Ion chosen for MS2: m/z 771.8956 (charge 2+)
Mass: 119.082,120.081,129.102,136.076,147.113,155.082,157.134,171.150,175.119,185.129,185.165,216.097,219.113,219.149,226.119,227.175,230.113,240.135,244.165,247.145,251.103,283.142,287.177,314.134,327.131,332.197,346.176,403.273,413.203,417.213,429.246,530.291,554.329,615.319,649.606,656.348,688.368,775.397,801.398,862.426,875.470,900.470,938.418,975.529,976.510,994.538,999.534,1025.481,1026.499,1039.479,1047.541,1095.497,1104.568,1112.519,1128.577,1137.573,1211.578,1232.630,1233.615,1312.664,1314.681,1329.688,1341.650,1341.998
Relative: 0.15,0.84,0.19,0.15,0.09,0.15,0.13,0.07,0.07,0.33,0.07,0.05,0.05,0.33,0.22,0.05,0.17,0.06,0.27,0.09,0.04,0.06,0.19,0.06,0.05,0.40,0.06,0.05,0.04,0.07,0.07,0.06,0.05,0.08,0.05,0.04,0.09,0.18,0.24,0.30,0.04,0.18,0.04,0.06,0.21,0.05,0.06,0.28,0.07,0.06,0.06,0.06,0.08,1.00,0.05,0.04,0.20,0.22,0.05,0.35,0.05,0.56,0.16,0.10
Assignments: 120.081 immonium F | 129.102 y1-18 | 136.076 immonium Y | 147.113 y1 | 157.134 a2 | 185.129 b2 | 219.113 int AF | 219.149 int FV-28 | 226.119 int QP | 244.165 y2 | 247.145 int FV | 251.103 int SY | 283.142 int GQP | 332.197 b3 | 429.246 y4 | 530.291 y5 | 688.368 y7 | 775.397 y8 | 862.426 y9 | 1025.481 y10 | 1095.497 y11-17 | 1112.519 y11 | 1211.578 y12 | 1341.650 y13-17
Likeliest peptide: LAFVSYSSGTTGQPK [very high]
Mods: none | Monoisotopic mass: 1541.7726 Da | Precursor mass error: +2.6 ppm | Matched intensity: 57% | Cleavages seen: 11 of 14 | Observed mass: 1541.777 Da

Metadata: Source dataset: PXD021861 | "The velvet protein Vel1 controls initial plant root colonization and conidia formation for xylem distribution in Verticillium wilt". Sample origin: Verticillium dahliae JR2. Sample conditions: strain: JR2; material: mycelium; medium: potato dextrose medium; time: 72 h growth; extract: GFP-Trap affinity pull-down. Enzymatic digestion was performed using trypsin. Instrument | Q Exactive HF. Multiply charged fragments may be listed at their singly charged m/z, since the data were charge-deconvoluted.